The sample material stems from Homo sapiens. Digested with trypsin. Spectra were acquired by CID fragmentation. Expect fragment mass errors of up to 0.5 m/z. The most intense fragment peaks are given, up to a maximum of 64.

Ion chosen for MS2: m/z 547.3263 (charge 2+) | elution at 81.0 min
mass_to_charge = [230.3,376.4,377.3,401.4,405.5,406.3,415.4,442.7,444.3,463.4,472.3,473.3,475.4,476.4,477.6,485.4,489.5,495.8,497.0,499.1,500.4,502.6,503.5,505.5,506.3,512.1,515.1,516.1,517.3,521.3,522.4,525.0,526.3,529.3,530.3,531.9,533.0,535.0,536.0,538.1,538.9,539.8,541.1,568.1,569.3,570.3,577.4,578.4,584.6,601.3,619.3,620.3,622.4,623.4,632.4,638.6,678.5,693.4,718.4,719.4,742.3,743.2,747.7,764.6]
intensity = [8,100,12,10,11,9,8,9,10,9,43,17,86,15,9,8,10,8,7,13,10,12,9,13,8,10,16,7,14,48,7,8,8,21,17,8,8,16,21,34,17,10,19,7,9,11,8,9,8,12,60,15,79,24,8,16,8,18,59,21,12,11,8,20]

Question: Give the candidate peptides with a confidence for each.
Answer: TDIAAFVK(tmt)
Conf.: very strong

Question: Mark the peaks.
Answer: y1 +K(tmt) (376.4), y2 +V (475.4), y3 +F (622.4), y4 +A (693.4), y5 +A (764.6), b5 (472.3), b6 +F (619.3), b7 +V (718.4), b6-H2O (601.3), precursor-H2O++ (538.1), y1 isotope (377.3), b5 isotope (473.3), y2 isotope (476.4), b6 isotope (620.3), y3 isotope (623.4), b7 isotope (719.4)

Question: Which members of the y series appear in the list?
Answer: y1, y2, y3, y4 and y5.

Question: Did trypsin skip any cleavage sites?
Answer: No missed cleavages.

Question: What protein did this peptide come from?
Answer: Dual specificity mitogen-activated protein kinase kinase 3 (MAP2K3, P46734), residues 333 to 340.

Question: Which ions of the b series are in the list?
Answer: b5, b6 and b7.